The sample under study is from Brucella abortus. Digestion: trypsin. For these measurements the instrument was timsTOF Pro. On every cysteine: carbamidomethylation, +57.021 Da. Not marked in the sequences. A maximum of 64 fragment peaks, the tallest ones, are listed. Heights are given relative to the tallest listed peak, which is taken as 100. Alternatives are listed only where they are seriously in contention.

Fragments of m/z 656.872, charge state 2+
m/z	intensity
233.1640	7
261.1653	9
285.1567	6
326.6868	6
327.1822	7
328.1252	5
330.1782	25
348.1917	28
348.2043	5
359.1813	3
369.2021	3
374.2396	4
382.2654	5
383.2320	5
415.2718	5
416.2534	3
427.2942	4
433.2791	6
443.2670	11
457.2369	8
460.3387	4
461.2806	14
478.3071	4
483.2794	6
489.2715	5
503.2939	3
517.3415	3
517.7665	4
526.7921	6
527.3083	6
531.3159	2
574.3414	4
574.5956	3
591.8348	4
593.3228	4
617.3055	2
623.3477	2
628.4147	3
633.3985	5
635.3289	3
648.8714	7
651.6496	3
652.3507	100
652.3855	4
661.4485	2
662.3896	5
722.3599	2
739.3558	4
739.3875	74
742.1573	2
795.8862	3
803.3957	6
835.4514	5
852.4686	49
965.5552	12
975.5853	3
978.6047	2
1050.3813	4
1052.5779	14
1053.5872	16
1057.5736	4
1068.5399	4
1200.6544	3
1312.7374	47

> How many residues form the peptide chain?
12 residues.

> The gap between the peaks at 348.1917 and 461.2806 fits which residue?
The interval measures 113.0889 and matches leucine or isoleucine (L/I), residue mass 113.0841.

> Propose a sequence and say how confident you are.
LFSLISPVSHGR
Certainty: confident

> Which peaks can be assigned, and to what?
a2 (233.16) | b3-H2O (330.18) | b3 (348.19) | y3 (369.20) | a4 (433.28) | b4-H2O (443.27) | b4 (461.28) | y9(2+) (483.28) | y10(2+) (526.79) | y6-NH3 (635.33) | y6 (652.35) | y7-NH3 (722.36) | y7 (739.39) | y8-NH3 (835.45) | y8 (852.47) | y9 (965.56) | y10 (1052.58) | y10 iso1 (1053.59) | precursor (1312.74)

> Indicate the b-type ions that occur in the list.
b3 and b4.

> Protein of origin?
Cyclic beta 1-2 glucan synthetase (BruAb1_0108, Q57FR0), residues 2732 to 2743.